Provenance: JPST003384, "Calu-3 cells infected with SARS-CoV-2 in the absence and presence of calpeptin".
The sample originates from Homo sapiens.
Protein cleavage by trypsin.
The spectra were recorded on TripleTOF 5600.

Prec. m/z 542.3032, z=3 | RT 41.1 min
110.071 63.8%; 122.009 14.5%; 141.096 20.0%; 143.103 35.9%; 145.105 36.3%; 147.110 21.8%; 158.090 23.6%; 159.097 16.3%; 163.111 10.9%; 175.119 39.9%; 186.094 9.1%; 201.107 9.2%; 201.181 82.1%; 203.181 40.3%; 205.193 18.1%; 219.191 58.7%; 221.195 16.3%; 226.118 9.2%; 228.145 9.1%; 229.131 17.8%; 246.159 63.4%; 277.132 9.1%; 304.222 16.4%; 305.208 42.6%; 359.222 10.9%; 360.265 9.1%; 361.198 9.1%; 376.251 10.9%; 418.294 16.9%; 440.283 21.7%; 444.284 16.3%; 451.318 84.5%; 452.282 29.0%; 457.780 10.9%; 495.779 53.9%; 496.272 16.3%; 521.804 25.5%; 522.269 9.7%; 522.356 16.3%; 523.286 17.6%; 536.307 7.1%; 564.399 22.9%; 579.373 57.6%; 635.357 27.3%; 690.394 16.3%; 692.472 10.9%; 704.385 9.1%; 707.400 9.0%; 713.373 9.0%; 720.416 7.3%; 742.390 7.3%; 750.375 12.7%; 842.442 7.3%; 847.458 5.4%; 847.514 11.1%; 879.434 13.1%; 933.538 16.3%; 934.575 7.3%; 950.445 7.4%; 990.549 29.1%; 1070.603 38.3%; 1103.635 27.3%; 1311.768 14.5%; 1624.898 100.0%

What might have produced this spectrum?
[+304.2054]-RLTAEDLFEAR (0.99)

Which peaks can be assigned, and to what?
1624.898: precursor | 246.159: y2 | 495.779: b6++ | 175.119: y1 | 990.549: b6 | 635.357: y5 | 1103.635: b7 | 158.090: y1-NH3 | 229.131: y2-NH3 | 879.434: y7 | 750.375: y6 | 522.269: y4 | 228.145: y2-H2O | 950.445: y8 | 536.307: precursor-H2O+++

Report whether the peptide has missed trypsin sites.
Uncut after R1; total 1.

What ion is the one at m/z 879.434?
The peak at m/z 879.434 is y7: the last 7 residues (EDLFEAR), charge 1+.